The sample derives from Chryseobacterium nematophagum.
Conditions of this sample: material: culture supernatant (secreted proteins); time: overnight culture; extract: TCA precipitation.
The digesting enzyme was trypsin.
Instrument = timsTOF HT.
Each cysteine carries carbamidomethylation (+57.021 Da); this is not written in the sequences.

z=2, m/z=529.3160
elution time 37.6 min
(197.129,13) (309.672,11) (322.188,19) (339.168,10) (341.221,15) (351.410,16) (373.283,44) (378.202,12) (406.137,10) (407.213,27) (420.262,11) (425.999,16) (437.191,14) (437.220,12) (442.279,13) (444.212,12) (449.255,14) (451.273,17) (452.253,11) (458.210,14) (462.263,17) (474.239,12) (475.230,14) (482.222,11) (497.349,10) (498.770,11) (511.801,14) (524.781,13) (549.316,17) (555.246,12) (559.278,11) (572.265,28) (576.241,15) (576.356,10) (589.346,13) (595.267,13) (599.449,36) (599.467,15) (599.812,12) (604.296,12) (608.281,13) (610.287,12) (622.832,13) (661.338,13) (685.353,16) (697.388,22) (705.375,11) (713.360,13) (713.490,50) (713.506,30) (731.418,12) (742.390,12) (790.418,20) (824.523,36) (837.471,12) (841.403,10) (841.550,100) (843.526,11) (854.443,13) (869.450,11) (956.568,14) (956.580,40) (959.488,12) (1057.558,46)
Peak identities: 373.283 (y3 +LLK), 599.449 (y5 +II), 713.490 (y6 +N), 841.550 (y7 +Q), 956.580 (y8 +D), 572.265 (b5), 685.353 (b6 +I), 824.523 (y7-NH3), 555.246 (b5-NH3), 341.221 (internal-NII)
Match: TDQNIILLK
Certainty: 99%
Mods: none | Molecular formula: C47H84N12O15 | Theoretical neutral mass: 1056.6179 Da | Intensity explained: 33% | Bonds covered: 6 of 8 | Precursor neutral mass: 1056.617 Da | Stretches of unproven order: L7-K9